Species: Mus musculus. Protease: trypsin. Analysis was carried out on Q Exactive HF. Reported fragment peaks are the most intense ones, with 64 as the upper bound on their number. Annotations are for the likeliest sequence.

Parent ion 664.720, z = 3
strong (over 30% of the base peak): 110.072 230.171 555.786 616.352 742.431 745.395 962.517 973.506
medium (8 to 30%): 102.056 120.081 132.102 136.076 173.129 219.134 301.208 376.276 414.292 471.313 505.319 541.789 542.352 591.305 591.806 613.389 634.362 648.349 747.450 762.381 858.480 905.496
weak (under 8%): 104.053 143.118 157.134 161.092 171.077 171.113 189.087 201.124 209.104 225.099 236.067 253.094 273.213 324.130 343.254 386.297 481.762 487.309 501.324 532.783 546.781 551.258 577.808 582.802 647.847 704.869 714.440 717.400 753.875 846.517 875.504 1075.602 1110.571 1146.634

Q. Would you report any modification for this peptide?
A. Yes, it carries a TMT 6/10/11-plex tag on the N-terminus and a TMT 6/10/11-plex tag on K14.

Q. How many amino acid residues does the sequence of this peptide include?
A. Residues: 14.

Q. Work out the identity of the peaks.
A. 376.276 (y1), 505.319 (y2), 634.362 (y3), 747.450 (y4), 846.517 (y5), 343.254 (b1), 471.313 (b2), 542.352 (b3), 613.389 (b4), 742.431 (b5), 905.496 (b6), 962.517 (b7), 1075.602 (b8), 1146.634 (b9), 487.309 (y2-H2O), 616.352 (y3-H2O), 714.440 (a5), 102.056 (imm(E)), 136.076 (imm(Y)), 230.171 (whole tag)

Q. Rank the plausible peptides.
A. (tmt)-IQAAEYGLAVLEEK(tmt)
Assignment confidence: almost certain
Likely interfering peptide: (tmt)-AISDELDHALNDM(ox)TSI (3+), giving 132.102 (y1), 219.134 (y2), 414.292 (b2), 501.324 (b3), 745.395 (b5), 858.480 (b6), 973.506 (b7), 1110.571 (b8)